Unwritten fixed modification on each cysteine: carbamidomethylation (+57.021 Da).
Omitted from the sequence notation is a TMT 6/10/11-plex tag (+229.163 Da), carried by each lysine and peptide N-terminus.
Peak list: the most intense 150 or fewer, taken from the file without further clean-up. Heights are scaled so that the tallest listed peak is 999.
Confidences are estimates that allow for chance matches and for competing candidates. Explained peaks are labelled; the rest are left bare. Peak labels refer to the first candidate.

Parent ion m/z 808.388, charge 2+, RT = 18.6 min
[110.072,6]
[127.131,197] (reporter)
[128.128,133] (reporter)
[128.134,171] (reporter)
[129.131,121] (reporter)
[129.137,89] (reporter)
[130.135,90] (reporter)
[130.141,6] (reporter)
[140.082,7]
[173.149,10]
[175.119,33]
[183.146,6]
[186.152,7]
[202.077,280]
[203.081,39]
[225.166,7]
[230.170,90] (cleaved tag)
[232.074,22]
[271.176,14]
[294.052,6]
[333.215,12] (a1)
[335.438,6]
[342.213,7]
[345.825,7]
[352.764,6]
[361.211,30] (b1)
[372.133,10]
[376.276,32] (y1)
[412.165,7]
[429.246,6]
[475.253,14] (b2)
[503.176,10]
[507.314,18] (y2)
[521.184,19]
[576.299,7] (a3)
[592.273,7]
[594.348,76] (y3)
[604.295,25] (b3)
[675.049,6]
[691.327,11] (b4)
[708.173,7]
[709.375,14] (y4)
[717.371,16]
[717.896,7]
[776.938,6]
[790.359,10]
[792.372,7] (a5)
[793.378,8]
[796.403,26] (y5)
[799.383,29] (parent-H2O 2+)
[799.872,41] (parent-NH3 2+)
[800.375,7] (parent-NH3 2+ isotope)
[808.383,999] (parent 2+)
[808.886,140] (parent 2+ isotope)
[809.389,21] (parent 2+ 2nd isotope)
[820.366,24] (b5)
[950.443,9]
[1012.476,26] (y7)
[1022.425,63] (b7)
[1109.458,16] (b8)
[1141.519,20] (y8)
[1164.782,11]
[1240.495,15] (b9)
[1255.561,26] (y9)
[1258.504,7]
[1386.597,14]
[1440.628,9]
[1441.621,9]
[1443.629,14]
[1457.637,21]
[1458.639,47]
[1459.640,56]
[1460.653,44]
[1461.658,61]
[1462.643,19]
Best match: MNESESDSMK (99%)
Elemental formula: C59[13C]8H112N14[15N]2O25S2; Matched intensity: 74%; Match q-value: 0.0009; Order taken from the database: none

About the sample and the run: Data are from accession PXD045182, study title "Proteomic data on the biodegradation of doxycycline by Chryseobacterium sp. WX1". Organism of origin: Chryseobacterium sp. P567. The protease here was trypsin. Recorded with HCD fragmentation (instrument: Orbitrap Exploris 480).